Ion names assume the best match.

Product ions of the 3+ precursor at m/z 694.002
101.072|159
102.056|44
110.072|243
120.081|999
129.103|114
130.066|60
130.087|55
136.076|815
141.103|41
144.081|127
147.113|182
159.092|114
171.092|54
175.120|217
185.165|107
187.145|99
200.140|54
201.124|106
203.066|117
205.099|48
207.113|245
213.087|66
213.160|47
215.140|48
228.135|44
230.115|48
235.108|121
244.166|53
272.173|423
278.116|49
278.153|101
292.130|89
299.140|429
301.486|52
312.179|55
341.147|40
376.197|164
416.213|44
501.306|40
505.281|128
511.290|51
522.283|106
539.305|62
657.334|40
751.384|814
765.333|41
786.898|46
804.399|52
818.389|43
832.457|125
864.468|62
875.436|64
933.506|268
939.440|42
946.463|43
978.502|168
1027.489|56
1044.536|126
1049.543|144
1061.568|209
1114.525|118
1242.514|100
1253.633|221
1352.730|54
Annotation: 175.12 [y1 +R], 312.18 [y2 +H], 539.31 [y4 +QV], 751.38 [y6 +PN[Deamidated]], 376.20 [y6 2+], 864.47 [y7 +L], 978.50 [y8 +N], 1049.54 [y9 +A], 1253.63 [y11 +GF], 1352.73 [y12 +V], 786.90 [y14 2+ +GY], 235.11 [b2 +FS], 522.28 [y4-NH3], 207.11 [a2], 200.14 [int(NL-CO)], 203.07 [int(SD)], 205.10 [int(GF)], 213.09 [int(PN[Deamidated])], 228.14 [int(NL)], 292.13 [int(AGY)], 341.15 [int(PN[Deamidated]Q)], 101.07 [imm(Q)], 110.07 [imm(H)], 120.08 [imm(F)], 136.08 [imm(Y)]
Top candidate: FSDSAGYVGFANLPN[Deamidated]QVHR - 95%
PTMs: deamidation on N15
Elemental formula: C93H134N26O29
Theoretical neutral mass: 2078.9810 Da
Explained intensity: 57%
Backbone bonds with an ion: 11 of 18
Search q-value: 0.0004
Protein: Septin-2 (SEPTIN2, Q5ZMH1)
Location: 10-28
Species: Gallus gallus
Precursor neutral mass: 2078.984 Da

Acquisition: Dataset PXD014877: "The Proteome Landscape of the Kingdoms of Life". Sample details: organism: Gallus gallus; fraction: high-pH fraction 7. Proteins were digested with trypsin. Instrument and fragmentation method: Q Exactive, HCD.